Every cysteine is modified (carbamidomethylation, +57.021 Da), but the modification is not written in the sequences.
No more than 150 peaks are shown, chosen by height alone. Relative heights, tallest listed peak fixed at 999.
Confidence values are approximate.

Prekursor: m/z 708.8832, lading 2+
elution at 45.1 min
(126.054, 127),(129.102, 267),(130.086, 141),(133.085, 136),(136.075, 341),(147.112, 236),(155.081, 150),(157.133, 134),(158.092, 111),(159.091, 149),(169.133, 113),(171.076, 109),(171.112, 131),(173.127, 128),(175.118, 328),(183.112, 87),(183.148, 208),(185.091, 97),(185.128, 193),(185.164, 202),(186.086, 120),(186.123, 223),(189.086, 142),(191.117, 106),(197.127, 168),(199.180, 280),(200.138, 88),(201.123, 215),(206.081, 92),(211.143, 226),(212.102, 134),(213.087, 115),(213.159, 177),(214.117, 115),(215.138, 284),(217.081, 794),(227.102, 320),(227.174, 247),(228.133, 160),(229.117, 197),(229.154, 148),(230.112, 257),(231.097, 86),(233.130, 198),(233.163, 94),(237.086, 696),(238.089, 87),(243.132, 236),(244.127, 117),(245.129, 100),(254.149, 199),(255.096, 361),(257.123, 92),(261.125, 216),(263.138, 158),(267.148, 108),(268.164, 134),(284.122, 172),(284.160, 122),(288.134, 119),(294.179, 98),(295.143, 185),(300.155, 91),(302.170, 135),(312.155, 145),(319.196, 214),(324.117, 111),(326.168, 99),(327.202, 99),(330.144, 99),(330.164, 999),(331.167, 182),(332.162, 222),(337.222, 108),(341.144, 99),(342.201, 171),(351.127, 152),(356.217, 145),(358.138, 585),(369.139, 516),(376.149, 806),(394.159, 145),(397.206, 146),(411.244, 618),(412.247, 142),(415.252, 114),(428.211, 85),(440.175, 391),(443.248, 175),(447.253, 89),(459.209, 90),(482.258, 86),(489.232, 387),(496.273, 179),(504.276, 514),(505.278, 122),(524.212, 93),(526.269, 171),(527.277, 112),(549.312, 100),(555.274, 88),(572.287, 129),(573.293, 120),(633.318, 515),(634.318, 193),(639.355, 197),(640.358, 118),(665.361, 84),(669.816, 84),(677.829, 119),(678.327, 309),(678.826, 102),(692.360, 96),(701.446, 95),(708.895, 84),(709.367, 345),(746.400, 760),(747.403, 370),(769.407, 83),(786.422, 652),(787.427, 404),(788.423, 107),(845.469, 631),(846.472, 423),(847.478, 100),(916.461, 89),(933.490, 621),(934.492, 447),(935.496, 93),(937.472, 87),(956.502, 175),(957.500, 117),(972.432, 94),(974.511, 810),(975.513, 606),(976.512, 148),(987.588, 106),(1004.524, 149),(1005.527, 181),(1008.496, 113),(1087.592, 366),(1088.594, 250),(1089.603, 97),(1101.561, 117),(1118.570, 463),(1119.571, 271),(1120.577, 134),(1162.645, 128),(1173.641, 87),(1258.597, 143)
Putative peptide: TDLLEVLEGQTAK
Estimated probability: 0.99
Precursor mass error: +0.8 ppm
Share of listed intensity explained: 33%
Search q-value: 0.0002
Measured neutral mass: 1415.752 Da
Interpreted peaks: [(330.16, "b3"), (974.51, "y9"), (217.08, "b2"), (746.40, "y7"), (845.47, "y8"), (975.51, "y9 M+1"), (633.32, "y6"), (504.28, "y5"), (846.47, "y8 M+1"), (747.40, "y7 M+1"), (1087.59, "y10"), (129.10, "y1-18"), (1088.59, "y10 M+1"), (147.11, "y1"), (201.12, "y2-17"), (319.20, "y3"), (634.32, "y6 M+1"), (331.17, "b3 M+1"), (443.25, "b4"), (956.50, "y9-18"), (342.20, "int(DLL)"), (976.51, "y9 M+2"), (356.22, "int(LLE)"), (312.16, "b3-18"), (189.09, "a2"), (130.09, "y1-17"), (302.17, "a3"), (572.29, "b5"), (505.28, "y5 M+1"), (957.50, "y9-18 M+1"), (415.25, "a4"), (847.48, "y8 M+2"), (1089.60, "y10 M+2"), (300.16, "int(LEG)"), (447.25, "y4"), (200.14, "y2-18"), (428.21, "int(LEGQ)")]

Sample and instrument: The digestion used trypsin. The peptide ions were fragmented by HCD; the mass spectrometer was Orbitrap Fusion Lumos.